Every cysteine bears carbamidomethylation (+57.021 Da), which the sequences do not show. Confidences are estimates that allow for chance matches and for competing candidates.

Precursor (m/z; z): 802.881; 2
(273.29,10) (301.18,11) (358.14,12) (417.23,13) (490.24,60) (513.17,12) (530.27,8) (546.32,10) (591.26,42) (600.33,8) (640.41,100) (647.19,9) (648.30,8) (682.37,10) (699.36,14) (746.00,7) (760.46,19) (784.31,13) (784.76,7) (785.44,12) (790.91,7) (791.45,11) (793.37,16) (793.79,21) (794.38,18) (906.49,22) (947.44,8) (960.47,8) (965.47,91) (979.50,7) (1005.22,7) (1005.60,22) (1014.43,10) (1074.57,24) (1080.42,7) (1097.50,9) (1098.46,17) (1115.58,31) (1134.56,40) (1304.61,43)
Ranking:
  NWGLEVDSITPMDK: 99%
Modified residues: none
Chemical formula: C70H109N17O24S
Calculated mass: 1603.7552 Da
Share of listed intensity explained: 50%
Protein: Vacuolar import/degradation Vid27 C-terminal domain-containing protein (AB1Y20_023467, A0AB34JGH0)
Residues: 109-122
Species: Prymnesium parvum
Observed mass: 1603.747 Da
Peak labels:
(273.29,10)(a2+) (301.18,11)(b2+) (358.14,12)(b3+) (417.23,13)(unknown) (490.24,60)(y4+) (513.17,12)(unknown) (530.27,8)(unknown) (546.32,10)(unknown) (591.26,42)(y5+) (600.33,8)(b5+) (640.41,100)(unknown) (647.19,9)(unknown) (648.30,8)(unknown) (682.37,10)(b6-NH3+) (699.36,14)(b6+) (746.00,7)(y13++) (760.46,19)(unknown) (784.31,13)(unknown) (784.76,7)(unknown) (785.44,12)(unknown) (790.91,7)(unknown) (791.45,11)(y7+) (793.37,16)(unknown) (793.79,21)(prec-H2O++) (794.38,18)(unknown) (906.49,22)(y8+) (947.44,8)(unknown) (960.47,8)(unknown) (965.47,91)(unknown) (979.50,7)(unknown) (1005.22,7)(unknown) (1005.60,22)(y9+) (1014.43,10)(b9+) (1074.57,24)(unknown) (1080.42,7)(unknown) (1097.50,9)(b10-H2O+) (1098.46,17)(b10-NH3+) (1115.58,31)(b10+) (1134.56,40)(y10+) (1304.61,43)(y12+)

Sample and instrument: Taxon: Prymnesium parvum. Sample details: strain: 12B1; material: lyophilized cell pellet; extract: tryptic peptides (urea/SDS lysate). Digestion was done with trypsin. Instrument: Orbitrap Fusion (fragmentation by CID). Expect fragment mass errors of up to 0.5 m/z.